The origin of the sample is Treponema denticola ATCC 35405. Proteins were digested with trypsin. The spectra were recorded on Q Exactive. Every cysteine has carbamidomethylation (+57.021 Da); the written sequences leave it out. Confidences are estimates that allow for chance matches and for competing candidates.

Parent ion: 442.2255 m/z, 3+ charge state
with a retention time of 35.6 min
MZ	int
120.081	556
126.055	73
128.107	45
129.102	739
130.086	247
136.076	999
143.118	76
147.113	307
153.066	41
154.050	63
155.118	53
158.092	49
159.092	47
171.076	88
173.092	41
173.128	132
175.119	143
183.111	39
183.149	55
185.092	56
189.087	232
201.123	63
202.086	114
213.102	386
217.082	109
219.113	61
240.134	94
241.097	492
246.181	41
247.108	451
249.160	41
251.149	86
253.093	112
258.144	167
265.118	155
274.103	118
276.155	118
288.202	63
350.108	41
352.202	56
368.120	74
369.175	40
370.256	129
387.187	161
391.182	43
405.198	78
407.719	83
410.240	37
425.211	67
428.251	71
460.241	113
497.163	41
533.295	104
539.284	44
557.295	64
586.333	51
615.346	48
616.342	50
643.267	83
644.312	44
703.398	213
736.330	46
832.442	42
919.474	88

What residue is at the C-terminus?
Lysine, i.e. K.

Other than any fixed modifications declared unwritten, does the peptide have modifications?
No, none.

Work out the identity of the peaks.
y1-H2O	129.102
y1-NH3	130.086
Imm-Y	136.076
y1	147.113
y2-H2O	258.144
a2	265.118
int. SEG	274.103
y2	276.155
y6^2+	352.202
y3-H2O	387.187
y3	405.198
y7-H2O^2+	407.719
int. EGLK	428.251
y8^2+	460.241
y4	533.295
y6	703.398
y7	832.442
y8	919.474

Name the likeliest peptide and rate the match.
EYLSEGLKEEK
Match confidence: near certain, 99%

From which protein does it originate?
Trigger factor (tig, Q73M39), residues 416 to 426.

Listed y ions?
y1, y2, y3, y4, y6, y7 and y8.

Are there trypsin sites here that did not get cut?
1 (after K8).